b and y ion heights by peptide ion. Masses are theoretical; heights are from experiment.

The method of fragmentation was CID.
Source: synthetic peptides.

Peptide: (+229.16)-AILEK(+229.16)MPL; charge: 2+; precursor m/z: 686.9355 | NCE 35
(229.155,2%) = y2
(301.207,10%) = b1
(414.291,12%) = b2
(507.342,29%) = b5 2+
(527.375,8%) = b3
(572.862,100%) = b6 2+
(621.388,5%) = b7 2+
(656.418,12%) = b4
(717.453,10%) = y4
(846.496,8%) = y5
(959.580,14%) = y6
(1013.676,2%) = b5
(1072.664,8%) = y7
(1144.716,6%) = b6

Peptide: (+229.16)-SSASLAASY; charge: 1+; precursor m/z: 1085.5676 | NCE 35
(317.202,1%) = b1
(404.234,6%) = b2
(475.271,13%) = b3
(562.303,33%) = b4
(675.387,52%) = b5
(746.425,100%) = b6
(817.462,92%) = b7
(904.494,58%) = b8

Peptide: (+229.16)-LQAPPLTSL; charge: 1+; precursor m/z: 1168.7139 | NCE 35
(343.254,5%) = b1
(471.313,42%) = b2
(530.318,3%) = y5
(542.350,75%) = b3
(627.371,100%) = y6
(639.403,10%) = b4
(698.408,6%) = y7
(736.456,1%) = b5
(826.467,3%) = y8
(849.540,29%) = b6
(950.587,53%) = b7
(1037.619,22%) = b8

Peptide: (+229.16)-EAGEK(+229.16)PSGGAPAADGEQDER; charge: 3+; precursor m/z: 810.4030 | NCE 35
(304.162,21%) = y2
(359.213,5%) = b1
(430.250,3%) = b2
(487.271,14%) = b3
(535.816,1%) = b6 2+
(544.236,2%) = y10 2+
(547.247,5%) = y4
(579.332,4%) = b7 2+
(607.843,4%) = b8 2+
(616.314,10%) = b4
(636.353,12%) = b9 2+
(636.776,6%) = y13 2+
(671.872,25%) = b10 2+
(720.398,2%) = b11 2+
(733.311,49%) = y6
(755.917,13%) = b12 2+
(791.435,5%) = b13 2+
(848.949,100%) = b14 2+
(877.460,4%) = b15 2+
(907.448,11%) = y16 2+
(919.375,3%) = y8
(941.981,14%) = b16 2+
(973.572,7%) = b5
(990.412,1%) = y9
(1000.480,5%) = y18 2+
(1006.010,5%) = b17 2+
(1035.998,9%) = y19 2+
(1063.524,73%) = b18 2+
(1087.465,16%) = y10
(1128.045,11%) = b19 2+
(1158.502,2%) = y11
(1215.524,2%) = y12
(1271.700,1%) = b9
(1272.545,2%) = y13
(1342.737,6%) = b10
(1456.630,6%) = y15
(1510.827,1%) = b12

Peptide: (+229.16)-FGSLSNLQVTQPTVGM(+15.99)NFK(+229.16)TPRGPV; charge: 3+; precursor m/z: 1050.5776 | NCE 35
(521.292,25%) = b3
(525.314,38%) = y5
(626.362,25%) = y6
(634.376,25%) = b4
(721.408,25%) = b5
(724.898,25%) = y11 2+
(835.451,63%) = b6
(873.482,100%) = y14 2+
(937.511,25%) = y15 2+
(948.535,63%) = b7
(983.620,25%) = y7
(988.035,50%) = y16 2+
(1076.594,63%) = b8
(1101.599,25%) = y18 2+
(1158.141,25%) = y19 2+
(1175.662,50%) = b9
(1244.731,12%) = y9
(1258.678,38%) = y21 2+
(1262.685,25%) = b19 2+
(1276.710,25%) = b10
(1313.209,25%) = b20 2+
(1387.247,50%) = y24 2+
(1404.768,50%) = b11
(1448.788,38%) = y11
(1745.957,25%) = y14

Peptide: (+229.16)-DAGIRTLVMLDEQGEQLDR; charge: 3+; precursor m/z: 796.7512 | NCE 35
(345.197,14%) = b1
(371.724,5%) = b5 2+
(403.230,2%) = y3
(416.234,2%) = b2
(422.248,2%) = b6 2+
(473.256,25%) = b3
(478.790,5%) = b7 2+
(528.324,9%) = b8 2+
(531.289,11%) = y4
(545.244,2%) = y9 2+
(586.340,6%) = b4
(593.844,14%) = b9 2+
(650.386,15%) = b10 2+
(660.331,5%) = y5
(667.306,3%) = y11 2+
(707.900,100%) = b11 2+
(716.840,2%) = y12 2+
(717.353,17%) = y6
(742.441,3%) = b5
(772.421,29%) = b12 2+
(773.383,6%) = y13 2+
(836.451,12%) = b13 2+
(843.489,3%) = b6
(845.411,12%) = y7
(864.961,8%) = b14 2+
(901.957,2%) = y15 2+
(929.483,29%) = b15 2+
(956.573,17%) = b7
(958.499,5%) = y16 2+
(974.454,54%) = y8
(987.010,5%) = y17 2+
(993.512,17%) = b16 2+
(1022.528,43%) = y18 2+
(1050.054,6%) = b17 2+
(1055.641,14%) = b8
(1089.481,15%) = y9
(1107.567,63%) = b18 2+
(1186.682,5%) = b9
(1202.565,6%) = y10
(1299.766,3%) = b10
(1333.605,6%) = y11
(1414.793,5%) = b11
(1432.674,3%) = y12
(1646.805,2%) = y14

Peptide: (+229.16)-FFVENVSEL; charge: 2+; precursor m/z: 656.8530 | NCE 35
(261.145,7%) = y2
(348.177,30%) = y3
(447.245,4%) = y4
(524.307,4%) = b2
(561.288,7%) = y5
(623.375,15%) = b3
(690.330,7%) = y6
(752.418,15%) = b4
(866.461,37%) = b5
(965.529,100%) = b6
(1052.561,26%) = b7
(1181.604,11%) = b8

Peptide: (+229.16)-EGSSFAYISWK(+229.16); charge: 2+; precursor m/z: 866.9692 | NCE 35
(359.213,18%) = b1
(376.276,39%) = y1
(416.234,7%) = b2
(503.266,14%) = b3
(562.355,48%) = y2
(572.324,7%) = y7 2+
(590.298,22%) = b4
(649.387,100%) = y3
(659.356,1%) = y9 2+
(687.866,1%) = y10 2+
(737.367,39%) = b5
(762.471,50%) = y4
(808.404,70%) = b6
(925.534,47%) = y5
(971.467,86%) = b7
(996.572,39%) = y6
(1084.551,62%) = b8
(1143.640,23%) = y7
(1171.583,26%) = b9
(1230.672,16%) = y8
(1317.704,7%) = y9
(1357.663,7%) = b10
(1374.725,31%) = y10

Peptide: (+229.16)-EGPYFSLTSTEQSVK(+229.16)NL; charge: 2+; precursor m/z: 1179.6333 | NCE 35
(359.213,6%) = b1
(416.234,5%) = b2
(513.287,2%) = b3
(603.403,22%) = y3
(676.350,18%) = b4
(702.471,8%) = y4
(789.503,16%) = y5
(823.419,25%) = b5
(910.451,24%) = b6
(917.562,19%) = y6
(1000.531,2%) = y16 2+
(1023.535,22%) = b7
(1046.604,13%) = y7
(1057.065,64%) = b15 2+
(1114.086,100%) = b16 2+
(1124.583,19%) = b8
(1147.652,18%) = y8
(1211.615,7%) = b9
(1234.684,27%) = y9
(1312.662,5%) = b10
(1335.732,32%) = y10
(1441.705,16%) = b11
(1448.816,15%) = y11
(1535.848,27%) = y12
(1569.763,12%) = b12
(1656.795,7%) = b13
(1682.916,10%) = y13
(1755.864,9%) = b14
(1845.980,2%) = y14
(1943.032,5%) = y15
(2000.054,5%) = y16

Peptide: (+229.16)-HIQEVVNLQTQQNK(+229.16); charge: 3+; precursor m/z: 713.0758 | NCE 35
(304.690,1%) = b3 2+
(309.692,2%) = y3 2+
(369.211,9%) = b4 2+
(373.722,3%) = y4 2+
(376.276,27%) = y1
(418.745,25%) = b5 2+
(424.245,10%) = y5 2+
(468.279,11%) = b6 2+
(480.313,4%) = b2
(488.275,8%) = y6 2+
(490.319,63%) = y2
(525.301,39%) = b7 2+
(544.817,11%) = y7 2+
(581.843,81%) = b8 2+
(601.838,19%) = y8 2+
(608.372,2%) = b3
(618.377,60%) = y3
(645.872,71%) = b9 2+
(651.372,6%) = y9 2+
(696.396,76%) = b10 2+
(737.414,4%) = b4
(746.436,33%) = y4
(760.425,56%) = b11 2+
(824.454,100%) = b12 2+
(829.457,3%) = y12 2+
(836.483,13%) = b5
(847.484,46%) = y5
(881.476,52%) = b13 2+
(935.551,22%) = b6
(975.542,20%) = y6
(1049.594,12%) = b7
(1088.626,3%) = y7
(1162.678,14%) = b8
(1202.669,4%) = y8
(1290.737,9%) = b9
(1391.784,4%) = b10

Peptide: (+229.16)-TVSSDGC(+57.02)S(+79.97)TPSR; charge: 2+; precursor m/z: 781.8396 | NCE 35
(262.151,1%) = y2
(331.218,5%) = b1
(359.204,21%) = y3
(430.286,9%) = b2
(460.251,28%) = y4
(517.318,4%) = b3
(604.350,3%) = b4
(616.734,1%) = y11 2+
(627.250,10%) = y5
(719.377,100%) = b5
(844.302,38%) = y7
(936.429,5%) = b7
(959.329,2%) = y8
(1046.361,3%) = y9
(1103.428,1%) = b8
(1133.393,6%) = y10
(1232.461,3%) = y11
(1388.560,1%) = b11